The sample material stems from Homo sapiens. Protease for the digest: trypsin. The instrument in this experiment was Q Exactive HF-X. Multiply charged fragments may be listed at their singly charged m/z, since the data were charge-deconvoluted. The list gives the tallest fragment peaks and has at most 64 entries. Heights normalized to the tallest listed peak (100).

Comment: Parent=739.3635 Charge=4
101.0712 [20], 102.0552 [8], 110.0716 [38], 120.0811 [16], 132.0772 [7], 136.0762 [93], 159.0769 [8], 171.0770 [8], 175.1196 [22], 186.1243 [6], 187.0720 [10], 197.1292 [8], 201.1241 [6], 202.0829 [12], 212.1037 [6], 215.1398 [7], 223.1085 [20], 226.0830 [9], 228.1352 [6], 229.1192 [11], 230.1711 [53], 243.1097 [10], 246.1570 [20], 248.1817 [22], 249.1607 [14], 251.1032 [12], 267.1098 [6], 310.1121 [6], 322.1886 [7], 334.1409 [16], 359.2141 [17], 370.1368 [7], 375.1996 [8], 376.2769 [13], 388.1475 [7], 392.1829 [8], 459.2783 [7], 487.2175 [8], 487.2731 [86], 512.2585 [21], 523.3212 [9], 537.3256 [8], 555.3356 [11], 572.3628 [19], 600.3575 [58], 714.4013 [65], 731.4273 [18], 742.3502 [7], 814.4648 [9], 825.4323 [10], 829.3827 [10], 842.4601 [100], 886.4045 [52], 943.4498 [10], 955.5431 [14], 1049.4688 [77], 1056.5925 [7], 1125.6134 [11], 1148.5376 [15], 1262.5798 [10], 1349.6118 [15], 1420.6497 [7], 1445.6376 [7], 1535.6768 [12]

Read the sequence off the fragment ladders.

Charge 4+ and m/z 739.3635 put the neutral mass of the precursor at 2953.425 Da.

y series, read from the C-terminus, beginning at water plus a proton (19.018):
y1 175.1196: +156.1018 = R
y2 246.1570: +71.0374 = A
y3 375.1996: +129.0426 = E
y4 512.2585: +137.0589 = H
y6 742.3502: +230.0917 = perhaps E + T, or M + V (order unknown)
y7 829.3827: +87.0325 = S
y8 886.4045: +57.0218 = G
y9 1049.4688: +163.0643 = Y
y10 1148.5376: +99.0688 = V
y11 1262.5798: +114.0422 = N
y12 1349.6118: +87.0320 = S
y13 1420.6497: +71.0379 = A
y14 1535.6768: +115.0271 = D
Spacing between the final y ion and MH+: 1418.76 = a gap, not read here

b series, read from the N-terminus, beginning at a proton (1.007):
b1 359.2141: +358.2068 = E with the terminal +229.16
b2 487.2731: +128.0590 = Q
b3 600.3575: +113.0844 = L/I
b4 714.4013: +114.0438 = N
b5 842.4601: +128.0588 = Q
b6 955.5431: +113.0830 = L/I
b7 1056.5925: +101.0494 = T

Between the cleavages of b 1056.5925 and y 1535.6768, by the precursor mass: 363.17 = a gap, not read here

The steps fix (+229.16)-EQLNQLT[363.17 Da]DASNVYGS[230.0917 Da]HEAR, where a mass stands for residues that they leave open. Leu and Ile weigh the same, so both are written L.

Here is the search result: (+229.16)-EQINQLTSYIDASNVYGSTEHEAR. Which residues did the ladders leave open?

- SYI: calculated 363.179, observed 363.17
- TE: calculated 230.090, observed 230.0917
Its calculated mass is 2953.426 Da, and the precursor gives 2953.425.

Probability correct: 99%
Marked peaks: 842.46: b5, 136.08: immonium Y, 487.27: b2, 1049.47: y9, 714.40: b4, 600.36: b3, 230.17: intact tag, 886.40: y8, 110.07: immonium H, 175.12: y1, 512.26: y4, 246.16: y2, 223.11: SY-CO internal, 101.07: immonium Q, 572.36: a3, 359.21: b1, 1349.61: y12, 1148.54: y10, 955.54: b6, 251.10: SY internal, 1535.68: y14, 202.08: SN internal, 1125.61: b8-H2O, 229.12: ID internal, 829.38: y7, 243.11: NQ internal, 1262.58: y11, 825.43: b5-NH3, 187.07: DA internal, 814.46: a5, 102.06: immonium E, 159.08: AS internal, 392.18: YID internal, 197.13: LT-H2O internal, 375.20: y3, 1056.59: b7, 1420.65: y13, 742.35: y6, 388.15: DASN internal, 215.14: LT internal, 459.28: a2, 267.11: EH internal, 228.14: IN internal, 201.12: ID-CO internal